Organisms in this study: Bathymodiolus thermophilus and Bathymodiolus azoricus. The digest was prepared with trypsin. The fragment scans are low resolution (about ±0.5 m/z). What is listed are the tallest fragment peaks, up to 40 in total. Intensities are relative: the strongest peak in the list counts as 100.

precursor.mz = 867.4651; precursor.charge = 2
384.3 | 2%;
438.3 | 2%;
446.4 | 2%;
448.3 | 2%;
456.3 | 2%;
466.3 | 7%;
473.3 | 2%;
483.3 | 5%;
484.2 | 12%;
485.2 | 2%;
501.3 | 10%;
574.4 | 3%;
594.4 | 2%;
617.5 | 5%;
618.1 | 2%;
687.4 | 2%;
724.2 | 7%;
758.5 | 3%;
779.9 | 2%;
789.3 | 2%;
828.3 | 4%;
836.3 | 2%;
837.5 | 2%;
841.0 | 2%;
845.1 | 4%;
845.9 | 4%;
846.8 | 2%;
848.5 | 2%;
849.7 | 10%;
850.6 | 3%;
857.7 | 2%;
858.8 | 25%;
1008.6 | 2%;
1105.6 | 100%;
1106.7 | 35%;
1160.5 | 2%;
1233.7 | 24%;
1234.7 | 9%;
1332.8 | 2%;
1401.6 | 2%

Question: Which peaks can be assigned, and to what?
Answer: 446.4 is y4 | 574.4 is y5 | 687.4 is y6 | 758.5 is y7 | 1008.6 is y9 | 1105.6 is y10 | 1233.7 is y11 | 617.5 is y11++ | 724.2 is y13++ | 501.3 is b5 | 483.3 is b5-H2O | 484.2 is b5-NH3 | 473.3 is a5 | 858.8 is prec-H2O++ | 485.2 is b5-NH3 isotope | 1106.7 is y10 isotope | 1234.7 is y11 isotope

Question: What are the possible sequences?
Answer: GTENVKPYSALQLTGR [99%]

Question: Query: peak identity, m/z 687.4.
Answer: The peak at m/z 687.4 belongs to y6, i.e. the last 6 residues (LQLTGR), charge 1+.